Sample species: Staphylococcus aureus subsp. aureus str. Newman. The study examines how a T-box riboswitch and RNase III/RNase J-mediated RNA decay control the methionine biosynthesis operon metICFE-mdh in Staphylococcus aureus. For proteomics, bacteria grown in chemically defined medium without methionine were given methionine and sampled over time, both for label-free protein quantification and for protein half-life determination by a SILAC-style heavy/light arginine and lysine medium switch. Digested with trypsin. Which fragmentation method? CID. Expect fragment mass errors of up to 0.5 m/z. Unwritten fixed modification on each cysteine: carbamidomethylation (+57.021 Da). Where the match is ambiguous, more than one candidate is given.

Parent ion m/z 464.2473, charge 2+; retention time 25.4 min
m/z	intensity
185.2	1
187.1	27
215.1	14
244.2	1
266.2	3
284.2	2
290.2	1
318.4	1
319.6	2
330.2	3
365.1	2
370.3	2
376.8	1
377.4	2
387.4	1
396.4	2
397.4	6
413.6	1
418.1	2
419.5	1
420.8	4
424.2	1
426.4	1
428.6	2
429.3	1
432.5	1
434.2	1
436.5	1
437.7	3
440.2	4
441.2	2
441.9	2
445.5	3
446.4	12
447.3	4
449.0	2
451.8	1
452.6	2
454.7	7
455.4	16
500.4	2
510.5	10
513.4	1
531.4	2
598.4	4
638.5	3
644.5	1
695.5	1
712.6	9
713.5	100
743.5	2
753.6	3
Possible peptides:
#1 TIDEVNTK(+8) [strong, 95%]
Formula: C32[13C]6H66N8[15N]2O16
Peak assignments:
713.5 y6
187.1 a2
455.4 prec-H2O^2
215.1 b2
598.4 y5
330.2 b3
370.3 y3